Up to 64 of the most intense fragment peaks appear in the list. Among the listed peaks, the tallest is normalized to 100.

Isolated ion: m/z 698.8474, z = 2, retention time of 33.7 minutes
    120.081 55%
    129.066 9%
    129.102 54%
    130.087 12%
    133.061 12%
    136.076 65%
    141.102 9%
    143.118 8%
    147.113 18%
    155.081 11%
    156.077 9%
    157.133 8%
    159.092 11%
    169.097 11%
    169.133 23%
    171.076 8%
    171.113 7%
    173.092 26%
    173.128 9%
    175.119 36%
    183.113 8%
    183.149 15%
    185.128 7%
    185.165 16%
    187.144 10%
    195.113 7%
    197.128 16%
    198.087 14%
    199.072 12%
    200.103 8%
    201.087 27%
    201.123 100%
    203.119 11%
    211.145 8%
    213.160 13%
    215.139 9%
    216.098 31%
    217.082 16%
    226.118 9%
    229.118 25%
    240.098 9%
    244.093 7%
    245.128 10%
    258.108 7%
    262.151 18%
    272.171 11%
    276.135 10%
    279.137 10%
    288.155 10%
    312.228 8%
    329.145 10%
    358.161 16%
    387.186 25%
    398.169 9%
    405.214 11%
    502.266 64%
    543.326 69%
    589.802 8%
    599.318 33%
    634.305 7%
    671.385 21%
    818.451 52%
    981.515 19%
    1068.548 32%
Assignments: 120.081 imm F, 136.076 imm Y, 173.092 a2+, 175.119 y1+, 201.087 b2+, 245.128 y2-NH3+, 262.151 y2+, 329.145 b3+, 398.169 b4-H2O+, 543.326 y5+, 589.802 y10-H2O++, 671.385 y6+, 818.451 y7+, 981.515 y8+, 1068.548 y9+
Possible peptides:
  AEQSYFQPAISR: secure, 99%
Molecular formula: C62H93N17O20
Monoisotopic mass: 1395.6783 Da
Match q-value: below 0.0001
Organism: Mus musculus
Precursor neutral mass: 1395.680 Da
Residues whose order the peaks leave open: A1-E2, P8-I10

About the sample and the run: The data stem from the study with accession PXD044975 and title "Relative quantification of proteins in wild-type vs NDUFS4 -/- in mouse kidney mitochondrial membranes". Sample organism: Mus musculus. Conditions of this sample: material: kidney mitochondrial membranes; genotype: wild type; health: healthy; time: age 4-5 weeks. Protease used: trypsin. Fragmentation by HCD; spectra measured on Q Exactive HF.